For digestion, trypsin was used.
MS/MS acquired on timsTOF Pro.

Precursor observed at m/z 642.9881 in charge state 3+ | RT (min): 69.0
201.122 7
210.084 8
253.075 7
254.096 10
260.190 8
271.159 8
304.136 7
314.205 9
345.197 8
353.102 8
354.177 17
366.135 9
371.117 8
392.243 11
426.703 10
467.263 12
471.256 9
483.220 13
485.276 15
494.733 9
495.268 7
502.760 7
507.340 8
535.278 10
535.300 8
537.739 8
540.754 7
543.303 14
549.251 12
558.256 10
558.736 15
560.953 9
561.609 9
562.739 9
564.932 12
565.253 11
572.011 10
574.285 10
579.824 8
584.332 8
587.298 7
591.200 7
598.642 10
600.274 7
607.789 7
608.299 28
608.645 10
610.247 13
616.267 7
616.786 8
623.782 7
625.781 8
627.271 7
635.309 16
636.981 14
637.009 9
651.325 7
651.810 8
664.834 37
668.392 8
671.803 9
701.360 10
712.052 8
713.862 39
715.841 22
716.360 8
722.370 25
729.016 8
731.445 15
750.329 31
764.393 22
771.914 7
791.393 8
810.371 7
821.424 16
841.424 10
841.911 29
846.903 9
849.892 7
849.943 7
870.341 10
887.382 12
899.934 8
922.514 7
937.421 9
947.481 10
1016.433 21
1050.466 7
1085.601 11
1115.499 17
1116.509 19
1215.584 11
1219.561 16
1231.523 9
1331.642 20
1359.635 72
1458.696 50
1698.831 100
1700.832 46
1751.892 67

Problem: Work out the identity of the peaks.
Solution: 635.309 [y5+], 750.329 [y6+], 887.382 [y7+], 1016.433 [y8+], 1115.499 [y9+], 558.256 [y9++], 607.789 [y10++], 713.862 [y12++], 764.393 [y13++], 821.424 [y14++], 1698.831 [y15+], 549.251 [y9-H2O++], 841.424 [y15-NH3++], 483.220 [b5-H2O+], 201.122 [a2+], 636.981 [p-H2O+++], 314.205 [int TVI], 1116.509 [y9+ M+1]

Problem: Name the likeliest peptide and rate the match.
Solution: {"DLGNTVIVVEHDEDIMK": "99%"}

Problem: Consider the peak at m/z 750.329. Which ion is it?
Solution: m/z 750.329 = y6+; the last 6 residues (DEDIMK), charge 1+.

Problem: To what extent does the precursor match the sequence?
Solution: The computed m/z is 642.9874; the error is therefore +1.1 ppm.